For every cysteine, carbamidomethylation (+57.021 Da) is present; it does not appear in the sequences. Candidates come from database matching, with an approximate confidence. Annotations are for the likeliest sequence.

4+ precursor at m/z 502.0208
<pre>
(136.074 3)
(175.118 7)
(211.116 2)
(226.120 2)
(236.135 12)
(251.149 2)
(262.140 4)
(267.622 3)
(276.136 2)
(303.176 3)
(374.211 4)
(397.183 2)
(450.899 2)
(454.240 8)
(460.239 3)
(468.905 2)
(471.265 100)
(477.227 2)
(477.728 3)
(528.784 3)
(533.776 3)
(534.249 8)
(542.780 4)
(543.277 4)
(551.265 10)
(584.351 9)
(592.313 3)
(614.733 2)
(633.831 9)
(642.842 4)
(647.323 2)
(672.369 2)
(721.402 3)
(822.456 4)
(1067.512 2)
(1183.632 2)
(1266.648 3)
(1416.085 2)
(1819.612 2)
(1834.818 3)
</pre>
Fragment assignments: y5 = 471.265 | y5²⁺ = 236.135 | b5 = 551.265 | y6 = 584.351 | b12-H2O²⁺ = 633.831 | b5-NH3 = 534.249 | y5-NH3 = 454.240 | y1 = 175.118 | b10²⁺+i = 543.277 | y4 = 374.211 | b12²⁺ = 642.842 | y8 = 822.456 | b10²⁺ = 542.780 | b10-H2O²⁺ = 533.776 | b12-H2O = 1266.648 | b11²⁺ = 592.313 | y7 = 721.402 | b5-NH3²⁺ = 267.622 | Y immonium = 136.074 | b9-NH3²⁺ = 477.728 | y3 = 303.176 | b11 = 1183.632 | b5²⁺ = 276.136 | b4-NH3 = 397.183 | b6-NH3 = 647.323 | b9-H2O²⁺ = 477.227 | b10-NH3 = 1067.512 | int(HL) = 251.149
Top candidate: KGNNHLGYSLVTHIPAGAR - very high, 99%
Modified residues: none
Theoretical neutral mass: 2004.0653 Da
Bond coverage: 9 of 18
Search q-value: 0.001
Protein match: ADAMTS-like protein 2 (Adamtsl2, Q7TSK7)
Residues: 222-240
Order not shown by the fragments: K1-H5, L6-L10, G17-A18

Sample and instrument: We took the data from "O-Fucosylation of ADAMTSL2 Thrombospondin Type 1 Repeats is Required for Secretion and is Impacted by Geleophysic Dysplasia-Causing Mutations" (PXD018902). Sample species: Mus musculus. The sample: strain: HEK293T (expression host); material: purified recombinant ADAMTSL2-Myc-6xHis protein. Digestion protease: trypsin. Precursors were fragmented using HCD; instrument: Q Exactive.